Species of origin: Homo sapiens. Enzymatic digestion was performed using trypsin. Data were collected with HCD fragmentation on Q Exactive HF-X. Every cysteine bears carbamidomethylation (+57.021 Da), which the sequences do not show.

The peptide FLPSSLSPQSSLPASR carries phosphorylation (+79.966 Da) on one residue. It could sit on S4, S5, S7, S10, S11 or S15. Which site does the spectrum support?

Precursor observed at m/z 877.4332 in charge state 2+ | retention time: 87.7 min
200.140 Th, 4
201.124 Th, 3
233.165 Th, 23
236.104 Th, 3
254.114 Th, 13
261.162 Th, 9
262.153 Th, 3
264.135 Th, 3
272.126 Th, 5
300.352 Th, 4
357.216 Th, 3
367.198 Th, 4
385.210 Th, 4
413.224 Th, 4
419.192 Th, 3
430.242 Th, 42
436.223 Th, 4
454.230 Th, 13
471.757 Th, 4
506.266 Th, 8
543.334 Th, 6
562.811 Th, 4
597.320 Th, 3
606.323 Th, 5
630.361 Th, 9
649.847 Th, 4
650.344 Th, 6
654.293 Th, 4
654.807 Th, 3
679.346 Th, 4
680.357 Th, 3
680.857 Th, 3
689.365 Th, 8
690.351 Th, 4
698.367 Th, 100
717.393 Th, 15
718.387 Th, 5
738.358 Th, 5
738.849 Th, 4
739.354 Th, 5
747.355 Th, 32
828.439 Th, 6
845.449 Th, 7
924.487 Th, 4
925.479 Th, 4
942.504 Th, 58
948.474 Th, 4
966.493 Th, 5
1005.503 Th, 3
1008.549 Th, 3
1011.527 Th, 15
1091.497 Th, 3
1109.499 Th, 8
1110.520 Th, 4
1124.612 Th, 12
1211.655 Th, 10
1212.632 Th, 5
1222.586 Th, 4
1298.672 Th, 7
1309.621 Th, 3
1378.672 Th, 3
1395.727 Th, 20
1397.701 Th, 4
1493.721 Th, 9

The modification resides on S7; written in full, FLPSSLS[Phospho]PQSSLPASR. The ion evidence from y10 at 1109.499 and y11 at 1222.586 matches a modified S7 and not a modification on S5. For y10 at 1109.499, y11 at 1222.586 and y12 at 1309.621, S7 gives a match and placement on S4 gives none. S7 accounts for y7 at 717.393, y8 at 845.449 and y9 at 942.504, which S10 cannot do.

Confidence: confident
Peak assignments: internal SL 201.12; a2 233.17; internal PSS-H2O 254.11; b2 261.16; y2 262.15; internal PSS 272.13; internal LPSS 385.21; y4 430.24; y9++ 471.76; y10-H3PO4++ 506.27; y5 543.33; y11-H3PO4++ 562.81; y12-H3PO4++ 606.32; y6 630.36; y13-H3PO4++ 649.85; y13-H3PO4++ iso1 650.34; y14-H3PO4++ 698.37; y7 717.39; y14-H2O++ 738.36; y14-NH3++ 738.85; y14-NH3++ iso1 739.35; y14++ 747.36; prec-H3PO4++ 828.44; y8 845.45; y9-H2O 924.49; y9-NH3 925.48; y9 942.50; y10-H3PO4 1011.53; y10-H2O 1091.50; y10 1109.50; y11-H3PO4 1124.61; y12-H3PO4 1211.66; y11 1222.59; y13-H3PO4 1298.67; y12 1309.62; y14-H3PO4 1395.73; y14 1493.72